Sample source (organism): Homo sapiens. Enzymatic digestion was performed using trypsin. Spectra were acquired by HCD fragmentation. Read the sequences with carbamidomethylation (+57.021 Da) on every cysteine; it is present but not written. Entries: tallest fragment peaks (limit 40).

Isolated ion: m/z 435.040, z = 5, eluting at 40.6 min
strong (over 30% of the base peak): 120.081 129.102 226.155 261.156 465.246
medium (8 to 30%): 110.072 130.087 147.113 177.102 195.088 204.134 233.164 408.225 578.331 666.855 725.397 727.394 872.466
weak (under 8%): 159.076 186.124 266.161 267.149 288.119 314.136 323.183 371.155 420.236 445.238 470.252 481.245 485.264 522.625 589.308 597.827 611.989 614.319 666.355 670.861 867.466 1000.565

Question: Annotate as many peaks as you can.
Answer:
147.113	y(1)+ +K
204.134	y(2)+ +G
261.156	y(3)+ +G
408.225	y(4)+ +F
465.246	y(5)+ +G
578.331	y(6)+ +I
725.397	y(7)+ +F
872.466	y(8)+ +F
1000.565	y(9)+ +K
597.827	y(11)++ +GH
666.355	y(12)++ +H
727.394	b(7)+
129.102	y(1)-H2O+
130.087	y(1)-NH3+
186.124	y(2)-H2O+
589.308	y(11)-NH3++
159.076	internal-TG
195.088	internal-HG
226.155	internal-PK
266.161	internal-HK
288.119	internal-TGE
323.183	internal-GHK
470.252	internal-GHKF
614.319	internal-PKTGET
110.072	imm. H
120.081	imm. F
666.855	y(12)++ M+1

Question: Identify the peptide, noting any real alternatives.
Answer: LPKTGETIHGHKFFIGFGGK, 0.99